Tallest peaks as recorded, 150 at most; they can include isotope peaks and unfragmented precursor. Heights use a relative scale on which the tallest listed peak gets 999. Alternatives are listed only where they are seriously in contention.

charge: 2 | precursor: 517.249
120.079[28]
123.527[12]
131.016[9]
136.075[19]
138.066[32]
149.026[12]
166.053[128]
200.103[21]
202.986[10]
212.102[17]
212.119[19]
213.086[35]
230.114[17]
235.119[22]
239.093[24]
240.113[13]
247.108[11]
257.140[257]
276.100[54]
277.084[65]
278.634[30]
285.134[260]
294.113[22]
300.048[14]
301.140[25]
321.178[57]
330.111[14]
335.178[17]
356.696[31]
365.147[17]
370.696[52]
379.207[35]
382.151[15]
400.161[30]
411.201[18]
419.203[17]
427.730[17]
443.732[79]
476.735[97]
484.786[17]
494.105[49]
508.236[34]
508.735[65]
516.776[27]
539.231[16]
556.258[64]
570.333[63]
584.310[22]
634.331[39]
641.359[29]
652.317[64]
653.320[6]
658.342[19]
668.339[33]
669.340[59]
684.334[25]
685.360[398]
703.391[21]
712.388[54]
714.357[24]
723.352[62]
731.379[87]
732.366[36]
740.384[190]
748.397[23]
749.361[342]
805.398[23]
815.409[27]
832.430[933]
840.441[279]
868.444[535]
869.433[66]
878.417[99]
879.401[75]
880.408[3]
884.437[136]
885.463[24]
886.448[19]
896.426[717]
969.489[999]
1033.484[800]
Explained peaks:
- 166.053: y1 +M[Oxidation]
- 294.113: y2 +Q
- 365.147: y3 +A
- 634.331: y5 +RI
- 749.361: y6 +D
- 896.426: y7 +F
- 285.134: b2 +HF
- 400.161: b3 +D
- 556.258: b4 +R
- 278.634: b4++
- 669.340: b5 +I
- 335.178: b5++
- 740.384: b6 +A
- 370.696: b6++
- 868.444: b7 +Q
- 230.114: y2-CH4SO
- 276.100: y2-H2O
- 277.084: y2-NH3
- 570.333: y5-CH4SO
- 685.360: y6-CH4SO
- 832.430: y7-CH4SO
- 878.417: y7-H2O
- 879.401: y7-NH3
- 382.151: b3-H2O
- 539.231: b4-NH3
- 652.317: b5-NH3
- 723.352: b6-NH3
- 257.140: a2
- 712.388: a6
- 840.441: a7
- 508.236: precursor-H2O++
- 508.735: precursor-NH3++
- 1033.484: precursor
- 419.203: int(FDR)
- 120.079: imm. F
- 653.320: b5-NH3 M+1
- 880.408: y7-NH3 M+1
Assignment: HFDRIAQM[Oxidation]
Certainty: very strong, 99%
Molecular formula: C44H68N14O13S
Calculated mass: 1032.4811 Da
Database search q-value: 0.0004
Source protein: MOB kinase activator 3A (MOB3A, Q96BX8)
Protein positions: 170-177
Organism: Homo sapiens
Residues whose order the peaks leave open: none

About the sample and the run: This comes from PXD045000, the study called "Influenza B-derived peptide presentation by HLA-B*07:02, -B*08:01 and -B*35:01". Biological source: Homo sapiens. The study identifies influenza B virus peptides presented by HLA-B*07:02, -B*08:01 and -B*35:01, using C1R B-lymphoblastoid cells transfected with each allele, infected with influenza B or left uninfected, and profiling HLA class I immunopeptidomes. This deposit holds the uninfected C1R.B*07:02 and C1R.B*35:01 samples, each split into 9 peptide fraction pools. Sample details: strain: C1R.B*35:01; material: B-lymphoblastoid cells; genotype: transfected with HLA-B*35:01; treatment: uninfected; extract: HLA class I peptides immunopurified with W6/32 antibody; fraction: pool 5. The peptides went into the measurement without being digested by a protease. The data come from Q Exactive.